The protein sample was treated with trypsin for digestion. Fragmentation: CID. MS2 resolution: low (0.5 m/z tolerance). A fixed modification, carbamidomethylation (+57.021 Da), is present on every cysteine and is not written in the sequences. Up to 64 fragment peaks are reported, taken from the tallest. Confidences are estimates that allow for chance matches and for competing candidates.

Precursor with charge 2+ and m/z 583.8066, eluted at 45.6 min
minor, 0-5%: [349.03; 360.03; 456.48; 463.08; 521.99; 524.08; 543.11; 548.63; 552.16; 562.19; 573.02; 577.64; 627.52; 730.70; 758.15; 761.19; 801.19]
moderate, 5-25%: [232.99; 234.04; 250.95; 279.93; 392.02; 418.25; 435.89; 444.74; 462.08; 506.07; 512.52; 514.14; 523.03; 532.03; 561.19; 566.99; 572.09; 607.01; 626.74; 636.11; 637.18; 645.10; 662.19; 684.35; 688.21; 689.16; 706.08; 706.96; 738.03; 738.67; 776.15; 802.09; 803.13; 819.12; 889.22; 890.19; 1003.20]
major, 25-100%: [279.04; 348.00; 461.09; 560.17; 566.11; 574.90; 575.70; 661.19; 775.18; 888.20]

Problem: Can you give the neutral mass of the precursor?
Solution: With 1.00728 as the proton mass, (m/z − 1.00728) × 2 = 1165.599 Da.

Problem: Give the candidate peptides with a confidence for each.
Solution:
  YDLNTVINSK, 99%

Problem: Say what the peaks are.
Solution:
* 348.00 = y3
* 461.09 = y4
* 560.17 = y5
* 661.19 = y6
* 775.18 = y7
* 888.20 = y8
* 444.74 = y8 2+
* 279.04 = b2
* 392.02 = b3
* 506.07 = b4
* 607.01 = b5
* 706.08 = b6
* 819.12 = b7
* 543.11 = y5-NH3
* 758.15 = y7-NH3
* 688.21 = b6-H2O
* 801.19 = b7-H2O
* 250.95 = a2
* 574.90 = precursor-H2O 2+
* 462.08 = y4 isotope
* 561.19 = y5 isotope
* 662.19 = y6 isotope
* 706.96 = b6 isotope
* 776.15 = y7 isotope
* 889.22 = y8 isotope

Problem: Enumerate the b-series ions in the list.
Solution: b2, b3, b4, b5, b6 and b7.

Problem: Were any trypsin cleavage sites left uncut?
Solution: None were missed.

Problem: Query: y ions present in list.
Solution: y3, y4, y5, y6, y7 and y8.